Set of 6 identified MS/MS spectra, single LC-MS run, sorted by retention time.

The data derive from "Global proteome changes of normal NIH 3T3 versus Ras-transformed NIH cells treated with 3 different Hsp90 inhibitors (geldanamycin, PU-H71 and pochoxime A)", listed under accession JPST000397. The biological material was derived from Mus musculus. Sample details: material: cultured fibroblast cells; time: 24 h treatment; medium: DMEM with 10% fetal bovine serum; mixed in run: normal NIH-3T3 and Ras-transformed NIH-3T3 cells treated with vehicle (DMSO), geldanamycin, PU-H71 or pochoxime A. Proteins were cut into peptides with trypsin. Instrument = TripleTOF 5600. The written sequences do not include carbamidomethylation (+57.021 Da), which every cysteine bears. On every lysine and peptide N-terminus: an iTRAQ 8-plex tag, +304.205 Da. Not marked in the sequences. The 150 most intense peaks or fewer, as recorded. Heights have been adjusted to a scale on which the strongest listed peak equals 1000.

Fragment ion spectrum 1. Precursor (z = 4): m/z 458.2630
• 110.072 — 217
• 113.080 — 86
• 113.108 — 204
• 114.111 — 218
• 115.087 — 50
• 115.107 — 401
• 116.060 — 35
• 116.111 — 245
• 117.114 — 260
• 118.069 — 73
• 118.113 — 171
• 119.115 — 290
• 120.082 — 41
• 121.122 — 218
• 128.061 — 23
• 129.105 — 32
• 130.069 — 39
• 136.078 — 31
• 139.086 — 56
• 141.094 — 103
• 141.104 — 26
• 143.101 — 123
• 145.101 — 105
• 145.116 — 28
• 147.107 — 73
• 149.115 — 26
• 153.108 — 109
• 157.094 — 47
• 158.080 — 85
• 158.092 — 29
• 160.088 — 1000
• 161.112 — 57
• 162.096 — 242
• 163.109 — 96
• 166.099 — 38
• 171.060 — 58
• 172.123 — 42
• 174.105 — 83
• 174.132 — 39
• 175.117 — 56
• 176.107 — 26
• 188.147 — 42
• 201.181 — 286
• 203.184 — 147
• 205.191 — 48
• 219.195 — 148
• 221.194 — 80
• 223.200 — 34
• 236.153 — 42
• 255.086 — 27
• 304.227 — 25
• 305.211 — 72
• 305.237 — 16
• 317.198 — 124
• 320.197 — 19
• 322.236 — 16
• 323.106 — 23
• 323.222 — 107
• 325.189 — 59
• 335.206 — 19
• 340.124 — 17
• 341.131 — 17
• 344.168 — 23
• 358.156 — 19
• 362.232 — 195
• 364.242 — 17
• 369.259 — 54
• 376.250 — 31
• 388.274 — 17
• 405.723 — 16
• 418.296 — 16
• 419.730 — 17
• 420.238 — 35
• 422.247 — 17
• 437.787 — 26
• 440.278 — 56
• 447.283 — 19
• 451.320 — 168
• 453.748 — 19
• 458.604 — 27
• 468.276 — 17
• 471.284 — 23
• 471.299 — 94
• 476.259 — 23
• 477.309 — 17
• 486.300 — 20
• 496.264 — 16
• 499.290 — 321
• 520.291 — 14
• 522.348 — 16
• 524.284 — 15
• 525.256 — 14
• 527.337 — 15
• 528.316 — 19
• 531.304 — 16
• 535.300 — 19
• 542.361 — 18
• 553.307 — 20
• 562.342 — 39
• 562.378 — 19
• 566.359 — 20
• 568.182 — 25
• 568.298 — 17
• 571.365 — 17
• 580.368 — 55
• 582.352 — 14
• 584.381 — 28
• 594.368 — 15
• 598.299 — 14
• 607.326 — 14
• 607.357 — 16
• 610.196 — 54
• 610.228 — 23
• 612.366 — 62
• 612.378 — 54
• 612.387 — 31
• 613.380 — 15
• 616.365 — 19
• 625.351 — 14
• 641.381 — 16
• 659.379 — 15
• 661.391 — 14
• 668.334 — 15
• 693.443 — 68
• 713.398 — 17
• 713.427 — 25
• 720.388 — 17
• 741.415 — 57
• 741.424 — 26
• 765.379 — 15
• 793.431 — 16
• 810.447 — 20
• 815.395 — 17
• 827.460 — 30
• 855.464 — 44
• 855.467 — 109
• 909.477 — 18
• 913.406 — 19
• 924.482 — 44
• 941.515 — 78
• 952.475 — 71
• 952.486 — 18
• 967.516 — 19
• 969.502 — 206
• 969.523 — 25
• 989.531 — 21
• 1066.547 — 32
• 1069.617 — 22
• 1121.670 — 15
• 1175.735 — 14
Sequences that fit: {"GHLENNPALEK": "99%"}
Elemental formula: C66[13C]14H132N22[15N]2O24
Backbone bonds with an ion: 10 of 10
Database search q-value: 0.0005
Precursor neutral mass: 1829.023 Da
Assigned peaks: 451.320 y1 | 580.368 y2 | 693.443 y3 | 362.232 b1 | 499.290 b2 | 612.378 b3 | 741.424 b4 | 855.464 b5 | 969.502 b6 | 1066.547 b7 | 562.342 y2-H2O | 594.368 b3-H2O | 419.730 b5-NH3 2+ | 952.475 b6-NH3 | 476.259 b6-H2O 2+ | 471.299 a2 | 584.381 a3 | 713.427 a4 | 941.515 a6 | 110.072 imm(H) | 305.211 intact tag | 113.108 reporter | 114.111 reporter | 115.107 reporter | 116.111 reporter | 117.114 reporter | 118.113 reporter | 119.115 reporter | 121.122 reporter | 613.380 b3 isotope

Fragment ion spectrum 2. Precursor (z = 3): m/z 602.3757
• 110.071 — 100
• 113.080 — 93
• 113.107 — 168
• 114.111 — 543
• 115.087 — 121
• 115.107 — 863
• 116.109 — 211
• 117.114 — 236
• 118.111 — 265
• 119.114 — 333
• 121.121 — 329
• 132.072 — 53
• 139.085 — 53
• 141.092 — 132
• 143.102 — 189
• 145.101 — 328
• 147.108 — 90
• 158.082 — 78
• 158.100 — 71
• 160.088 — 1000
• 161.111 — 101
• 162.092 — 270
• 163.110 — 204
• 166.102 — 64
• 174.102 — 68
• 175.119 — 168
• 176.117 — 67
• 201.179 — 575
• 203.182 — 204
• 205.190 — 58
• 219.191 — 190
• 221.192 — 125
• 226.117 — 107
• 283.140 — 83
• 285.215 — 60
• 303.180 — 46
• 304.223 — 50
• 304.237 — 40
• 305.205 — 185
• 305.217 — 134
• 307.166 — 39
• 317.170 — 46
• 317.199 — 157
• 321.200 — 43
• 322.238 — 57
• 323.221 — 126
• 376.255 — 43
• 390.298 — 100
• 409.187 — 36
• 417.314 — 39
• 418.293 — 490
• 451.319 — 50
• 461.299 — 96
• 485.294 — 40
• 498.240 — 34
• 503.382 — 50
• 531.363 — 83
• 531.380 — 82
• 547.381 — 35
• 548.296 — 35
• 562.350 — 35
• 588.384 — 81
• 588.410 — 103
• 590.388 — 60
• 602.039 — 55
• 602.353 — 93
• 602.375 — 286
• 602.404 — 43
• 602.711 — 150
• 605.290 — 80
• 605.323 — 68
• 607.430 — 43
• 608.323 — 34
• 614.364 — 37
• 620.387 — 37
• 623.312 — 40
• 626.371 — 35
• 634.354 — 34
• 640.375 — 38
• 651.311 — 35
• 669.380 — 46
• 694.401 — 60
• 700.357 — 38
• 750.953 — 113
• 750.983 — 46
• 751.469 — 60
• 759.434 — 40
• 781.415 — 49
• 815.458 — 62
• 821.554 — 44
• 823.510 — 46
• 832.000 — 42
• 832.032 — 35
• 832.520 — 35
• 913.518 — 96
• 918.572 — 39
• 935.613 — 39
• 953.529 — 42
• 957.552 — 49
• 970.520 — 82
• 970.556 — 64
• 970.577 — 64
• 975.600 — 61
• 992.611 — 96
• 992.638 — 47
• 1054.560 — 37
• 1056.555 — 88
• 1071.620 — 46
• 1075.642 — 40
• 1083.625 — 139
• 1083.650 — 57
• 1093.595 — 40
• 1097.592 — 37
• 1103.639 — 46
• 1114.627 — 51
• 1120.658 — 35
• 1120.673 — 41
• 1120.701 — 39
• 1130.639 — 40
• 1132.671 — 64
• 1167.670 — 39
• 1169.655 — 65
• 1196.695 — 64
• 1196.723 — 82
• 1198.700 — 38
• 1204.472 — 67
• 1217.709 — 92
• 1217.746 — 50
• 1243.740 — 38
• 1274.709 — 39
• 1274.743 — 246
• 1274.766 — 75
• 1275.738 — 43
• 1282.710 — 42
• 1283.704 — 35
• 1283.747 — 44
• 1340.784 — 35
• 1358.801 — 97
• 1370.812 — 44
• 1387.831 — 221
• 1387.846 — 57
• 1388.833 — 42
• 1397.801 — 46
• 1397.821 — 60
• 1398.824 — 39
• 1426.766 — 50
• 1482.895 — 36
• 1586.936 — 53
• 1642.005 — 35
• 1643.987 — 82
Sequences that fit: {"ILGPQGNTIKR": "99%"}
Elemental formula: C66[13C]14H141N23[15N]2O21
Backbone bonds with an ion: 8 of 10
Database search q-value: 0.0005
Precursor neutral mass: 1804.105 Da
Assigned peaks: 175.119 y1 | 607.430 y2 | 821.554 y4 | 992.611 y6 | 1120.673 y7 | 1217.709 y8 | 1274.743 y9 | 1387.831 y10 | 418.293 b1 | 531.380 b2 | 588.410 b3 | 1198.700 b9 | 590.388 y2-NH3 | 918.572 y5-NH3 | 975.600 y6-NH3 | 1103.639 y7-NH3 | 1370.812 y10-NH3 | 390.298 a1 | 503.382 a2 | 602.375 parent 3+ | 113.107 reporter | 114.111 reporter | 115.107 reporter | 116.109 reporter | 117.114 reporter | 118.111 reporter | 119.114 reporter | 121.121 reporter | 602.711 parent 3+ isotope | 1275.738 y9 isotope | 1388.833 y10 isotope

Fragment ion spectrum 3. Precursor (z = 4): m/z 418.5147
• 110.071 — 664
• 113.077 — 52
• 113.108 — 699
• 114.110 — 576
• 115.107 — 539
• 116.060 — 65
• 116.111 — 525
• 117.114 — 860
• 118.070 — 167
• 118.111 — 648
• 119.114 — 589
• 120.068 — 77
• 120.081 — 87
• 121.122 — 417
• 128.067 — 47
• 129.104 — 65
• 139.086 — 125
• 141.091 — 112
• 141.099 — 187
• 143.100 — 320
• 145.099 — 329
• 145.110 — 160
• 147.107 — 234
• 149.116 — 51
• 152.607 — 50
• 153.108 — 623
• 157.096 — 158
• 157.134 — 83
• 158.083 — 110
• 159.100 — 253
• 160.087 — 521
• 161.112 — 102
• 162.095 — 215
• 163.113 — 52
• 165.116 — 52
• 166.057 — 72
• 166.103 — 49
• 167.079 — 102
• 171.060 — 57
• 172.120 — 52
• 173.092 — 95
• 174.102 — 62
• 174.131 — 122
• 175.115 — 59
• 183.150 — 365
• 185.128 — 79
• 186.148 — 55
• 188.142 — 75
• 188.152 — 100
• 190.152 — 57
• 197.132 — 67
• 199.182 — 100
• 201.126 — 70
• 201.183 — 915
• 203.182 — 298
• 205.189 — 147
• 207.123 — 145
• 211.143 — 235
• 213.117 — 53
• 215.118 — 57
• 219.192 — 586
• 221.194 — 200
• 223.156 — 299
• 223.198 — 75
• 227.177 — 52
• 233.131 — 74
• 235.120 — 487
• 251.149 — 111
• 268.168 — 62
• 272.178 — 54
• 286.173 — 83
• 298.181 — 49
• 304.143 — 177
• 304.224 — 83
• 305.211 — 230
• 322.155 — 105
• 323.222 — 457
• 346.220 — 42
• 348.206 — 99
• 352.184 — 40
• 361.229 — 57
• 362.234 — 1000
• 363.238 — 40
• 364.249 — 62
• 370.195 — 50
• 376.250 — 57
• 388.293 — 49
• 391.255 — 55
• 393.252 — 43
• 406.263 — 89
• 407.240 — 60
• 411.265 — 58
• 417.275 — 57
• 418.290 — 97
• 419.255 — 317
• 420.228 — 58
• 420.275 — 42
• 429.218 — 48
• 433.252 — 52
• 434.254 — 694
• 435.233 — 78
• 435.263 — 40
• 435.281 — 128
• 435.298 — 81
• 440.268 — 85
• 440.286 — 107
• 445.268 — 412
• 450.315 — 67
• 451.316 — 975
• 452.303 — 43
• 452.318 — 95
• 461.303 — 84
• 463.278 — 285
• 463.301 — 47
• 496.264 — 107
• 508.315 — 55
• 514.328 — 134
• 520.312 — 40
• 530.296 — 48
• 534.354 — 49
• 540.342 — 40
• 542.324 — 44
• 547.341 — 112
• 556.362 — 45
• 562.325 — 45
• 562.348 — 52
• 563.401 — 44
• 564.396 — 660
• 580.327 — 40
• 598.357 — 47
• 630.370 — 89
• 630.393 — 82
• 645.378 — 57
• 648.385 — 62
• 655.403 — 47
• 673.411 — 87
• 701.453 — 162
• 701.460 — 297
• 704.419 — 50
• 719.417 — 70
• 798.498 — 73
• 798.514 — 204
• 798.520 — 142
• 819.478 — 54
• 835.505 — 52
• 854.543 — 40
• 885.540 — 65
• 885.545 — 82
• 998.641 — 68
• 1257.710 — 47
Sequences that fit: {"GTPLISPHIK": "99%"}
Elemental formula: C63[13C]14H131N19[15N]2O19
Backbone bonds with an ion: 9 of 9
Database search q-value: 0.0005
Precursor neutral mass: 1670.030 Da
Assigned peaks: 451.316 y1 | 564.396 y2 | 701.460 y3 | 798.514 y4 | 885.545 y5 | 998.641 y6 | 556.362 y7 2+ | 655.403 y9 2+ | 362.234 b1 | 463.278 b2 | 673.411 b4 | 445.268 b2-H2O | 542.324 b3-H2O | 435.281 a2 | 435.233 int. ISPH | 508.315 int. PLISP | 110.071 imm(H) | 305.211 intact tag | 113.108 reporter | 114.110 reporter | 115.107 reporter | 116.111 reporter | 117.114 reporter | 118.111 reporter | 119.114 reporter | 121.122 reporter | 363.238 b1 isotope | 452.318 y1 isotope

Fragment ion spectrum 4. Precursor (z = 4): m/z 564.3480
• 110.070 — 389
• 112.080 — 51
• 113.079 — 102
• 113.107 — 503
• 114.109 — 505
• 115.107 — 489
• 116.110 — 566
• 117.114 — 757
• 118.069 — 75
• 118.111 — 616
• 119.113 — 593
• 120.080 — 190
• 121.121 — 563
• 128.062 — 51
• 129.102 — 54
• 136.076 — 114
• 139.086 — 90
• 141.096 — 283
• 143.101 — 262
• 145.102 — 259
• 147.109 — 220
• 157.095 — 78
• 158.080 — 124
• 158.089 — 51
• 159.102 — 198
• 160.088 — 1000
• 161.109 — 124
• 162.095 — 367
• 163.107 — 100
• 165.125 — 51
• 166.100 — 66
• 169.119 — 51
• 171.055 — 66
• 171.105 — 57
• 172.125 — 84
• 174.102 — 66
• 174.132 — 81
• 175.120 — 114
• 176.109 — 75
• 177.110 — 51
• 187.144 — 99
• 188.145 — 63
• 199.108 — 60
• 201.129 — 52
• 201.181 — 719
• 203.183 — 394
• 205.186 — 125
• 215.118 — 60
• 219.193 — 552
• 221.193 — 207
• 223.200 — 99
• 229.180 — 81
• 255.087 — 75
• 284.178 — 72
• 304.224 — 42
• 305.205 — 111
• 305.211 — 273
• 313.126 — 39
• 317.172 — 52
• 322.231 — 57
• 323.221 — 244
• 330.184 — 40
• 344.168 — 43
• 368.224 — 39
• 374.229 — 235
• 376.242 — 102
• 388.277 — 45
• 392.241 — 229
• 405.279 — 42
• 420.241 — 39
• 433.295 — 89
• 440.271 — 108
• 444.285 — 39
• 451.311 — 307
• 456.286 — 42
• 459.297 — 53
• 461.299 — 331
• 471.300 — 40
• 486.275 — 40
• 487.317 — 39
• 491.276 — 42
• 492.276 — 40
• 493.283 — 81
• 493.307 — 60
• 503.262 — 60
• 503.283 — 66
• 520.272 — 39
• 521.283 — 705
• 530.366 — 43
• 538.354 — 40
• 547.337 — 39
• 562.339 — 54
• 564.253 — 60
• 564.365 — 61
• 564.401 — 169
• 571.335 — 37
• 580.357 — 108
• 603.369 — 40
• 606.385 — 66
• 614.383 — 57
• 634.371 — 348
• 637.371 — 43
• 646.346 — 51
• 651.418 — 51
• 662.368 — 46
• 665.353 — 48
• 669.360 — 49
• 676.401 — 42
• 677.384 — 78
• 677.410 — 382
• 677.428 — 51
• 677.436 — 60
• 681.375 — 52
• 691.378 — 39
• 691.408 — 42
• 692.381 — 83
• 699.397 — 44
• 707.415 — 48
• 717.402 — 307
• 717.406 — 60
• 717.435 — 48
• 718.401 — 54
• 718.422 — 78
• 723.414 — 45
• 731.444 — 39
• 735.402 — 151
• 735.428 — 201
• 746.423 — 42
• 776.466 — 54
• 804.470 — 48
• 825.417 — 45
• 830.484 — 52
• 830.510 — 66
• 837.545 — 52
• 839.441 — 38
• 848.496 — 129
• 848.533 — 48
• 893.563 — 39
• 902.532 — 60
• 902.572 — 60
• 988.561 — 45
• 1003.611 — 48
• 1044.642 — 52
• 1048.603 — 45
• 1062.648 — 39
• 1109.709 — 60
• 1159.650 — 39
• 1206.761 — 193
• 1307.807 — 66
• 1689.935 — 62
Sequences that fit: {"SEITLVTPKPEK": "99%"}
Elemental formula: C81[13C]21H176N23[15N]3O29
Backbone bonds with an ion: 10 of 11
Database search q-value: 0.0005
Precursor neutral mass: 2253.363 Da
Assigned peaks: 451.311 y1 | 580.357 y2 | 677.410 y3 | 1109.709 y4 | 1206.761 y5 | 1307.807 y6 | 392.241 b1 | 521.283 b2 | 634.371 b3 | 848.496 b5 | 1048.603 b7 | 902.532 b11 2+ | 717.406 b4-H2O | 830.484 b5-H2O | 493.283 a2 | 305.211 intact tag | 113.107 reporter | 114.109 reporter | 115.107 reporter | 116.110 reporter | 117.114 reporter | 118.111 reporter | 119.113 reporter | 121.121 reporter

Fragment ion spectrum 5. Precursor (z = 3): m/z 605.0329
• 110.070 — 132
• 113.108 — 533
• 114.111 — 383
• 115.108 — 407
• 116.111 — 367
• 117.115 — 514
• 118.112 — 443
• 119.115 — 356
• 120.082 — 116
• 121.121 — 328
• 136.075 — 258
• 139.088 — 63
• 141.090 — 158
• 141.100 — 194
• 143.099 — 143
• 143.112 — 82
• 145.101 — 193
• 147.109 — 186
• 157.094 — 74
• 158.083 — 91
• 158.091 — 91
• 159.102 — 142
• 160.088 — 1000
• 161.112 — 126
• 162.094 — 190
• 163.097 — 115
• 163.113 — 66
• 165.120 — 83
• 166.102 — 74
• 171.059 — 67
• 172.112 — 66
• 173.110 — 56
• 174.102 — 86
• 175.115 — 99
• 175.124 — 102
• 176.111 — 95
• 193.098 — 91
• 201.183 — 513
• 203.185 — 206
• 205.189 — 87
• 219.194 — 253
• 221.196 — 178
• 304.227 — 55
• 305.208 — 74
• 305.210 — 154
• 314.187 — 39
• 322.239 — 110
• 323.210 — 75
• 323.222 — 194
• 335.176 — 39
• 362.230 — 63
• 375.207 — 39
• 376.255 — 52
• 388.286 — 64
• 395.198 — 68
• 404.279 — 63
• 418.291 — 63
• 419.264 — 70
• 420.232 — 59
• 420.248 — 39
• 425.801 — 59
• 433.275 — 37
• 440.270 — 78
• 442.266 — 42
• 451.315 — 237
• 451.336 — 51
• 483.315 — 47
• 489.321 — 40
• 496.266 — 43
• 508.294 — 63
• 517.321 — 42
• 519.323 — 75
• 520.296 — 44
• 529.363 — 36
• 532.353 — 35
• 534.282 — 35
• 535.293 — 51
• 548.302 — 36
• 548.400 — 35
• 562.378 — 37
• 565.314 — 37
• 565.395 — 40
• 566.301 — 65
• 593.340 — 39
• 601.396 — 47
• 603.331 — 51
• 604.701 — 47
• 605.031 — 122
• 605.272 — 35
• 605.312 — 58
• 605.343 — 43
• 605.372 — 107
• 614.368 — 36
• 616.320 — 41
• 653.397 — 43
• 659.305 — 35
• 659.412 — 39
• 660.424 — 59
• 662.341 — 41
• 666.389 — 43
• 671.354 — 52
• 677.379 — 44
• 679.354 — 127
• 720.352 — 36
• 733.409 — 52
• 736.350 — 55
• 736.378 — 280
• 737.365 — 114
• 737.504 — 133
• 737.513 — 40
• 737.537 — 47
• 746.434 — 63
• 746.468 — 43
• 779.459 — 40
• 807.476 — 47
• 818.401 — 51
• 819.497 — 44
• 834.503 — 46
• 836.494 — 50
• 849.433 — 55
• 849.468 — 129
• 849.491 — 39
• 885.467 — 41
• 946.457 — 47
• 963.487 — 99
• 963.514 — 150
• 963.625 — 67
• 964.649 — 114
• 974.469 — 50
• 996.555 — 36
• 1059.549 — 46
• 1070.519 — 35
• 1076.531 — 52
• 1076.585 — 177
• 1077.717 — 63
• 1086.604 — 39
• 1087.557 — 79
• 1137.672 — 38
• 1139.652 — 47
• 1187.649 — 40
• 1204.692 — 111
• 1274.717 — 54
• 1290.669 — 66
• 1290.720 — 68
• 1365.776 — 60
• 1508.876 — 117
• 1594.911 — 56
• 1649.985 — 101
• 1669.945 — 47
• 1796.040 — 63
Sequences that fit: {"KLNIGGGGLGYR": "99%"}
Elemental formula: C67[13C]14H137N23[15N]2O21
Backbone bonds with an ion: 8 of 11
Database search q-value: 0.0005
Precursor neutral mass: 1812.077 Da
Assigned peaks: 395.198 y3 | 508.294 y4 | 565.314 y5 | 679.354 y7 | 736.378 y8 | 849.468 y9 | 963.514 y10 | 1076.585 y11 | 737.504 b1 | 425.801 b2 2+ | 964.649 b3 | 1077.717 b4 | 158.091 y1-NH3 | 946.457 y10-NH3 | 1059.549 y11-NH3 | 136.075 imm(Y) | 113.108 reporter | 114.111 reporter | 115.108 reporter | 116.111 reporter | 117.115 reporter | 118.112 reporter | 119.115 reporter | 121.121 reporter

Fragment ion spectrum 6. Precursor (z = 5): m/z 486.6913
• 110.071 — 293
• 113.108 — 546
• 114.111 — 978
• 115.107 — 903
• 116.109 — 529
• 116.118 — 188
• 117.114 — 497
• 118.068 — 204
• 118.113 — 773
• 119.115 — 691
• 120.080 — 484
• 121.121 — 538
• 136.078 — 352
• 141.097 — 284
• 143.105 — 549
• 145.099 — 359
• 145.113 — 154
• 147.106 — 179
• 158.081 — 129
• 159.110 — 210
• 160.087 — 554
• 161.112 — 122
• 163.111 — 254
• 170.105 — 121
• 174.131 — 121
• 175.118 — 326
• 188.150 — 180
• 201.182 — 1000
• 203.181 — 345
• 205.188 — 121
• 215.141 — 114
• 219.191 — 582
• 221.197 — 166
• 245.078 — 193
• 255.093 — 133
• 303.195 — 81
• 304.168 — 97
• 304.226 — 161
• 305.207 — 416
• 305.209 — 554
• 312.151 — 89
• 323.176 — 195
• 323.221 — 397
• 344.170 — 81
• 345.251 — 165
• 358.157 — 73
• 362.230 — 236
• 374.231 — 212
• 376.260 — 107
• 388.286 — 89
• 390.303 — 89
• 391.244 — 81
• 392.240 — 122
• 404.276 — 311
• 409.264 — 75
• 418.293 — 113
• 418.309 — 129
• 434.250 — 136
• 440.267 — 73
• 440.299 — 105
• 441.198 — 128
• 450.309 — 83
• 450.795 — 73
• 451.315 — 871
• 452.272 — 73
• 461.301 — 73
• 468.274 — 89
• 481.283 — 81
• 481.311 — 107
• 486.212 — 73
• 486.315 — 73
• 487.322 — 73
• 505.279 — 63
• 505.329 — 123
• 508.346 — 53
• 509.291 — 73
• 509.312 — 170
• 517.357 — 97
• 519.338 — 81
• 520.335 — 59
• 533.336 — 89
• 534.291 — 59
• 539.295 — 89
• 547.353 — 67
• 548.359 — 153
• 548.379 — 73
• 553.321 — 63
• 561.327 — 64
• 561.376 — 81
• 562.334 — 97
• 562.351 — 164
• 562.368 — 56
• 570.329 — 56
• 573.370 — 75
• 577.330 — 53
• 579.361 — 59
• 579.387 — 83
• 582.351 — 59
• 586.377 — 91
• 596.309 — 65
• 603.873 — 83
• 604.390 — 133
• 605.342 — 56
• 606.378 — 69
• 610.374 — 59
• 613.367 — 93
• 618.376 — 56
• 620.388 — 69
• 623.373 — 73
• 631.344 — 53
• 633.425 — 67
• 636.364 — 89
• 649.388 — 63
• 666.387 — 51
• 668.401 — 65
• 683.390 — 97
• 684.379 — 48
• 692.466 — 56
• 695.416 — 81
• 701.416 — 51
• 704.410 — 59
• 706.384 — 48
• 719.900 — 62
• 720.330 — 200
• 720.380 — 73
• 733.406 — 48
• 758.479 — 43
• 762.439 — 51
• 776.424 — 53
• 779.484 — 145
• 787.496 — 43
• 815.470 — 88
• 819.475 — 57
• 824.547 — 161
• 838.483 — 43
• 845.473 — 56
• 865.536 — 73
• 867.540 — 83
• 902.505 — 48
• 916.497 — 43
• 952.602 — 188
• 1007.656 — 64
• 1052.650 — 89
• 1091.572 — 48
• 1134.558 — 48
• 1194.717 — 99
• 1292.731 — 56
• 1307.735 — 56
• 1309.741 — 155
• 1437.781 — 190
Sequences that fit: {"SKQLEDELVSLQK": "90%"}
Elemental formula: C86[13C]21H185N26[15N]3O33
Backbone bonds with an ion: 12 of 12
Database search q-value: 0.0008
Precursor neutral mass: 2428.420 Da
Assigned peaks: 451.315 y1 | 579.361 y2 | 692.466 y3 | 779.484 y4 | 392.240 b1 | 824.547 b2 | 952.602 b3 | 533.336 b4 2+ | 1194.717 b5 | 1309.741 b6 | 719.900 b7 2+ | 776.424 b8 2+ | 562.351 y2-NH3 | 1292.731 b6-NH3 | 305.209 intact tag | 113.108 reporter | 114.111 reporter | 115.107 reporter | 116.109 reporter | 116.118 reporter | 117.114 reporter | 118.113 reporter | 119.115 reporter | 121.121 reporter